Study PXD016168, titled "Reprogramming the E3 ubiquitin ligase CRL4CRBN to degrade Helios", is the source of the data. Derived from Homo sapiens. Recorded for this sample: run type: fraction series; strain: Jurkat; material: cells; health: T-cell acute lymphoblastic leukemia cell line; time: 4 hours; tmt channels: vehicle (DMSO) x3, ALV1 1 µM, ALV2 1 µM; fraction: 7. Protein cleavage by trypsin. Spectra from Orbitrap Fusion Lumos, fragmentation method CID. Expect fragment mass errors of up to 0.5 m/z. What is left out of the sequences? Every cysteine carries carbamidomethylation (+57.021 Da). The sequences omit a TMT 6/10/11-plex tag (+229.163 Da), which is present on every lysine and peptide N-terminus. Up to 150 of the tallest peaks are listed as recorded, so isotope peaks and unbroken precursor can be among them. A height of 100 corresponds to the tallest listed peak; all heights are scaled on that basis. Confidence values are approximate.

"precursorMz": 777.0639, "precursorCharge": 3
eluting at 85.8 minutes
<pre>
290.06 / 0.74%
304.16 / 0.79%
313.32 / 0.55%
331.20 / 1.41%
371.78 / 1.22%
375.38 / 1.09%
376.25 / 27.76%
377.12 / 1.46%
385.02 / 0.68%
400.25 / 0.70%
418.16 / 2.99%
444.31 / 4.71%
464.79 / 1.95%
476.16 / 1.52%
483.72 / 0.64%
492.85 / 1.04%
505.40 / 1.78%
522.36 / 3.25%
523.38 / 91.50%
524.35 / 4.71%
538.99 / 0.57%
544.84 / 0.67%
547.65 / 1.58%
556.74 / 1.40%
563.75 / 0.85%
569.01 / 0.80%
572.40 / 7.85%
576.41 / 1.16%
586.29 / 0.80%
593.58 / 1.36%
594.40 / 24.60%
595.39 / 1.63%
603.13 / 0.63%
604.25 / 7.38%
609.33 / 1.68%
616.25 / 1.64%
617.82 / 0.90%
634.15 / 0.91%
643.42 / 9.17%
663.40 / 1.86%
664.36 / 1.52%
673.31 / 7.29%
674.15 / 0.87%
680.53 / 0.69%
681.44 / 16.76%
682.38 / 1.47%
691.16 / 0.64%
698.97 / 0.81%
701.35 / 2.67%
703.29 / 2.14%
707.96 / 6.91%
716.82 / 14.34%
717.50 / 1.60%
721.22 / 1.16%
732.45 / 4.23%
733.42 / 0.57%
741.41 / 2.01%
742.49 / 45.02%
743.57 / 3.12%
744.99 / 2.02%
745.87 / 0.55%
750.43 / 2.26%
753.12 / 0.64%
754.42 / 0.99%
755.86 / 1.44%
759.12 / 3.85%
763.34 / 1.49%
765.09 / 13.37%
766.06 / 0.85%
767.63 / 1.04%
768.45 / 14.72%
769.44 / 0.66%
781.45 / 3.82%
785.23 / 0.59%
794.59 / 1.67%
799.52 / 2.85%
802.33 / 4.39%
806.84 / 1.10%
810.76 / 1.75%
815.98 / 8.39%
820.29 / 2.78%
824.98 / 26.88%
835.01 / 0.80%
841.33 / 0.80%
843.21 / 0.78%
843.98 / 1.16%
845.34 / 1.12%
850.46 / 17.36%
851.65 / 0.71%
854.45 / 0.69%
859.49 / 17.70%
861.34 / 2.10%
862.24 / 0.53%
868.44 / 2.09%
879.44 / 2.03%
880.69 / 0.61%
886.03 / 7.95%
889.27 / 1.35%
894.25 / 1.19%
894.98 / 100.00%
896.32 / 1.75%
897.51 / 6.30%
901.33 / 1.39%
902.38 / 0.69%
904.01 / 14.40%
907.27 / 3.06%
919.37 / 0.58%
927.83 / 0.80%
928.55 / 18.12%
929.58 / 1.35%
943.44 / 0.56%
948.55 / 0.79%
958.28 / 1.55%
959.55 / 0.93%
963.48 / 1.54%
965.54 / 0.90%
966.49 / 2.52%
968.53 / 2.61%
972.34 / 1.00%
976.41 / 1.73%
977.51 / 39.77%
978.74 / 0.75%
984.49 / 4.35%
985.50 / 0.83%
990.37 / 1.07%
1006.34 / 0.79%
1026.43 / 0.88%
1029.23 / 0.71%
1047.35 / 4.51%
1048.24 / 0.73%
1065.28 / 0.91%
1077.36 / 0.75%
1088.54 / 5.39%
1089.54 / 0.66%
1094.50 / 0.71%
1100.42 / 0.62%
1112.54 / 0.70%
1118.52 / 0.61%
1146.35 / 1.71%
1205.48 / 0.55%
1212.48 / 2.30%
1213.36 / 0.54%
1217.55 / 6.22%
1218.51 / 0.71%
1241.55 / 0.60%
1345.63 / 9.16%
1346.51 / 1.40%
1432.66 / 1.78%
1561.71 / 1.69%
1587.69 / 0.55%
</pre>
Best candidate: TIQAVGECEQSESSAFK
P(correct): 99%
Alternative assignments: n/a
Chemical formula: C93[13C]8H163N23[15N]2O35S
Theoretical neutral mass: 2328.1673 Da
Mass error: +1.1 ppm
Cleavages seen: 15 of 16
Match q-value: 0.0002
Protein: Coiled-coil domain-containing protein 77 (CCDC77, Q9BR77)
Location: 177-193
Taxon: Homo sapiens
Order not shown by the fragments: T1-I2
Assigned peaks: y1 376.25; y1 M+1 377.12; b2 444.31; y2 523.38; y2 M+1 524.35; b3 572.40; y3 594.40; y3 M+1 595.39; b4 643.42; b10(2+) 673.31; y4 681.44; y4 M+1 682.38; y10(2+) 701.35; b11-H2O(2+) 707.96; b11(2+) 716.82; b5 742.49; b5 M+1 743.57; y5-H2O 750.43; y5 768.45; y5 M+1 769.44; b6 799.52; b13-H2O(2+) 815.98; b13(2+) 824.98; b14-H2O(2+) 859.49; b14(2+) 868.44; b15-H2O(2+) 894.98; y6 897.51; b15(2+) 904.01; b7 928.55; b7 M+1 929.58; y7-H2O 966.49; b16-H2O(2+) 968.53; b16(2+) 977.51; y7 984.49; y7 M+1 985.50; b8 1088.54; b8 M+1 1089.54; b9 1217.55; b9 M+1 1218.51; b10 1345.63; b10 M+1 1346.51